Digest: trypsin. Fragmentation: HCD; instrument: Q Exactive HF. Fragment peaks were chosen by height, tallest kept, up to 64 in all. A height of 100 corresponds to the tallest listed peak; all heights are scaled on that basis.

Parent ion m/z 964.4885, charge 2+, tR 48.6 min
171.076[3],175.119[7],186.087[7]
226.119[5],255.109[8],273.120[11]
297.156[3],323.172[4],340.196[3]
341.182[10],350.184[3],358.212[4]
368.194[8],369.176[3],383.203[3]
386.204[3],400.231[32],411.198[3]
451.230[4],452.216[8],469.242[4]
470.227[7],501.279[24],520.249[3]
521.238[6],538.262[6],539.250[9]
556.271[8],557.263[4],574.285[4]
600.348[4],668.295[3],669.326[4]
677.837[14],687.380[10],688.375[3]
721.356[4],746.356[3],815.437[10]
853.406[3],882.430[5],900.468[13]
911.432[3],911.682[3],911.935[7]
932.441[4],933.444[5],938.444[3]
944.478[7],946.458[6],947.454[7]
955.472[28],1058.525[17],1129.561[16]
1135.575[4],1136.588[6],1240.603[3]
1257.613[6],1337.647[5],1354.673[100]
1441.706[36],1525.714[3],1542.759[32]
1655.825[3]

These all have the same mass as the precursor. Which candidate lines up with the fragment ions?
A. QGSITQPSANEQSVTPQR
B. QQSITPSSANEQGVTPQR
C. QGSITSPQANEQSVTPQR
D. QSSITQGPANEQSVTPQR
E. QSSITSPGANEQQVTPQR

Choice C, QGSITSPQANEQSVTPQR. b and y ions matched: 16 for A, 4 for B, 20 for C, 9 for D and 4 for E.

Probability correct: 0.90
Explained peaks:
- y1+, 175.119
- y3+, 400.231
- y4+, 501.279
- y5+, 600.348
- y6+, 687.380
- y7+, 815.437
- y8+, 944.478
- y9+, 1058.525
- y10+, 1129.561
- y11+, 1257.613
- y12+, 1354.673
- y12++, 677.837
- y13+, 1441.706
- y13++, 721.356
- y14+, 1542.759
- y15+, 1655.825
- b2+, 186.087
- b3+, 273.120
- b4+, 386.204
- b6+, 574.285
- y3-NH3+, 383.203
- y11-NH3+, 1240.603
- y12-NH3+, 1337.647
- y12-NH3++, 669.326
- y14-NH3+, 1525.714
- b3-H2O+, 255.109
- b4-H2O+, 368.194
- b4-NH3+, 369.176
- b5-H2O+, 469.242
- b5-NH3+, 470.227
- b6-H2O+, 556.271
- b6-NH3+, 557.263
- b9-NH3+, 853.406
- a4+, 358.212
- prec-H2O++, 955.472
- internal PQ, 226.119
- internal PQA, 297.156
- internal PQAN, 411.198